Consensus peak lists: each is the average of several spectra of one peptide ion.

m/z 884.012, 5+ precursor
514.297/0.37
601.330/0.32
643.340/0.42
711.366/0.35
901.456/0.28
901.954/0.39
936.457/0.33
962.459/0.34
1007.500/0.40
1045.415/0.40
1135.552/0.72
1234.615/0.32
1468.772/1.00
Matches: {"EIYEM(ox)YEAVSMQPSLRSEYEYPVFSHVQAGMFSPELR": "55%", "EIYEMYEAVSM(ox)QPSLRSEYEYPVFSHVQAGMFSPELR": "5%"}
The peaks do not settle the modification site.
Ion assignments, taking the likeliest candidate:
514.297 y(4)+
601.330 y(5)+
901.456 y(16)++
901.954 y(16)++ isotope
936.457 y(8)+
1007.500 y(9)+
1045.415 b(8)+
1135.552 y(10)+
1234.615 y(11)+

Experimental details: Taxon: Escherichia coli. Dissociation method: HCD.